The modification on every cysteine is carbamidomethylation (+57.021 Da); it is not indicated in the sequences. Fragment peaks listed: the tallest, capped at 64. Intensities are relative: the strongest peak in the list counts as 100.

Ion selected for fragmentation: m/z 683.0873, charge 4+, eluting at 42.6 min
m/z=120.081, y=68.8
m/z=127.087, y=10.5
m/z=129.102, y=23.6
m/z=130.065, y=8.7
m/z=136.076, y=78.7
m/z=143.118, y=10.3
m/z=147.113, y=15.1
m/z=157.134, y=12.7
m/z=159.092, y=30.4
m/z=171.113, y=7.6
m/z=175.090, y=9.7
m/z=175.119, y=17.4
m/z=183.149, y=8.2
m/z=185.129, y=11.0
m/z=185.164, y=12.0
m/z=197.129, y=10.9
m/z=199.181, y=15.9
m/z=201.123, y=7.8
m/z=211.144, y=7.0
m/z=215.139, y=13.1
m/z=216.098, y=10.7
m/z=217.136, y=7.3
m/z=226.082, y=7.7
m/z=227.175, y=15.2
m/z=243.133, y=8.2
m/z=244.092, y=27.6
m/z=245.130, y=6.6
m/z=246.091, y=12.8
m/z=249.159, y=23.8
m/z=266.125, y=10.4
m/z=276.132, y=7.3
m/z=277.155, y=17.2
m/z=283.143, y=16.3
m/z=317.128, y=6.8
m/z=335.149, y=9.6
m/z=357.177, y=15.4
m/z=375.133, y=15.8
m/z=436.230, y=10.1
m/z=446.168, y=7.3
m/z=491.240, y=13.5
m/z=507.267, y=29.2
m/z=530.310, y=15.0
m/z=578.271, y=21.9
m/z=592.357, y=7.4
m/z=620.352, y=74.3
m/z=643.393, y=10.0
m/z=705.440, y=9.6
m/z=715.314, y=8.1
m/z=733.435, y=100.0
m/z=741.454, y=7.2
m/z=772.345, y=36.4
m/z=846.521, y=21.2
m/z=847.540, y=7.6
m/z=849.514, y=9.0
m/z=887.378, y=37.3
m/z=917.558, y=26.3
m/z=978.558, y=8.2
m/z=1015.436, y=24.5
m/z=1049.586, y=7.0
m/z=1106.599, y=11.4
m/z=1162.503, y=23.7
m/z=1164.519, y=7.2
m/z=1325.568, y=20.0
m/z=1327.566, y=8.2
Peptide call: HQGIALLLAMNEIYFQN[+0.9840]GHSGVCR
P(correct): 99%
Could also be: none close
Formula: C119H185N35O35S2; Intensity explained: 77%; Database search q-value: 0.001; Precursor neutral mass: 2728.320 Da
Fragment matches: y1 +R 175.119 | y2 +C 335.149 | y4 +GV 491.240 | y5 +S 578.271 | y7 +GH 772.345 | y8 +N[+0.9840] 887.378 | y9 +Q 1015.436 | y10 +F 1162.503 | y11 +Y 1325.568 | b2 +HQ 266.125 | b4 +GI 436.230 | b5 +A 507.267 | b6 +L 620.352 | b7 +L 733.435 | b8 +L 846.521 | b9 +A 917.558 | b5-H2O^2+ 245.130 | a6 592.357 | a7 705.440 | internal-GI-CO 143.118 | internal-IA-CO 157.134 | internal-GI 171.113 | internal-IA 185.129 | internal-LL-CO 199.181 | internal-EI-CO 215.139 | internal-NE-CO 216.098 | internal-NE-H2O 226.082 | internal-LL 227.175 | internal-EI 243.133 | internal-NE 244.092 | internal-MN 246.091 | internal-IY-CO 249.159 | internal-FQ 276.132 | internal-IY 277.155 | internal-AMN 317.128 | internal-NEI 357.177 | internal-MNE 375.133 | internal-AMNE 446.168 | F immonium 120.081 | Y immonium 136.076

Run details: Digestion was done with trypsin. Which instrument and fragmentation? Q Exactive HF and HCD.